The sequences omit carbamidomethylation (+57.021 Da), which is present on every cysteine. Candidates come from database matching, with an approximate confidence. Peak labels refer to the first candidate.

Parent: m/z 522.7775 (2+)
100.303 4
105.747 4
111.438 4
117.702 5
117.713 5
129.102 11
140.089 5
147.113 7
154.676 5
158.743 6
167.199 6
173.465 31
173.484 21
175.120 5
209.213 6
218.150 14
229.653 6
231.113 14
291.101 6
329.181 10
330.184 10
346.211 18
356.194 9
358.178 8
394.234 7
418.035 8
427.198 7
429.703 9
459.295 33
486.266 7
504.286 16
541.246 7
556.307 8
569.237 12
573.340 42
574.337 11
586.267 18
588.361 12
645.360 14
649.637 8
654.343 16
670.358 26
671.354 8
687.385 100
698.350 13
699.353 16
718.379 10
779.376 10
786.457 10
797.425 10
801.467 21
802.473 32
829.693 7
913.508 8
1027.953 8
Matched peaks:
ion	m/z
y1 +K	147.113
y2 +A	218.150
y3 +Q	346.211
y4 +I	459.295
y5 +N	573.340
y6 +N	687.385
y7 +V	786.457
b3 +(-17.03)-QFV	358.178
b5 +NN	586.267
b6 +I	699.353
y1-H2O	129.102
y3-NH3	329.181
y5-NH3	556.307
y6-NH3	670.358
b5-NH3	569.237
a2	231.113
a3	330.184
a6	671.354
internal NIQ	356.194
Putative peptide: (-17.03)-QFVNNIQAK
Conf.: 99%
Elemental formula: C47H73N13O14
Theoretical neutral mass: 1043.5400 Da
Precursor error: +0.4 ppm
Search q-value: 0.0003
Taxon: Schizosaccharomyces japonicus

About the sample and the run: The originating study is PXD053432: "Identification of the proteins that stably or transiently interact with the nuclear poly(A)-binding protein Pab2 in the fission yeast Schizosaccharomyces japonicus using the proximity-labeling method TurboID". Taxon: Schizosaccharomyces japonicus. Cells lysed in RIPA buffer; biotinylated proteins captured on streptavidin beads, trypsin-digested, desalted on SOLAµ plates; label-free nanoLC-MS/MS (Easy-nLC 1200, 60-min C18 gradient) on Orbitrap Fusion; MaxQuant search. Sample conditions: material: vegetative cells; genotype: Pab2-TurboID fusion; treatment: bait: Pab2-TurboID proximity labeling; extract: streptavidin enrichment of biotinylated proteins. The proteins were cleaved with trypsin. Mass spectrometer Orbitrap Fusion, fragmentation HCD.